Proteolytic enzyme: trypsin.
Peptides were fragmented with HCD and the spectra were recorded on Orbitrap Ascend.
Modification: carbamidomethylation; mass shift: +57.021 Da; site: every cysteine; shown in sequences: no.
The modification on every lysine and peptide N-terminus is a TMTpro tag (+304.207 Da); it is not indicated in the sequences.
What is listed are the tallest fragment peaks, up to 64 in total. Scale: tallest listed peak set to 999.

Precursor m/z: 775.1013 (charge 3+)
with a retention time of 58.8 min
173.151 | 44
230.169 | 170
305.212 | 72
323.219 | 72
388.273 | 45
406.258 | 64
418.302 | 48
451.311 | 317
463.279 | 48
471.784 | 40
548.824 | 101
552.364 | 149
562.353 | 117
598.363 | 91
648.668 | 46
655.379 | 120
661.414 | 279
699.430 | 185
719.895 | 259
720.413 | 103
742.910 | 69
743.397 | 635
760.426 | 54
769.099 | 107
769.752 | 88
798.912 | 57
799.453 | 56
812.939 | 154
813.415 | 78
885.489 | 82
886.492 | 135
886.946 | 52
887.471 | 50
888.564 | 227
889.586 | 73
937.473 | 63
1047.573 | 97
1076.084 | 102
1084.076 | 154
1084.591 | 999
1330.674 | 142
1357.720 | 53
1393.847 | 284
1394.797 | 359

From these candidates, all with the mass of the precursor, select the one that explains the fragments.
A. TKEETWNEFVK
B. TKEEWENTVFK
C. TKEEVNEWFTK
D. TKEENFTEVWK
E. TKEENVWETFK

Option C. b and y ions matched in the spectrum: 4 for A, 3 for B, 9 for C, 3 for D and 6 for E.

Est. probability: 99%
Annotation:
mz,ion
305.212,cleaved tag
406.258,b1
451.311,y1
548.824,b4^2
552.364,y2
598.363,b5^2
655.379,b6^2
699.430,y3
719.895,b7^2
769.099,precursor-H2O^3
812.939,b8^2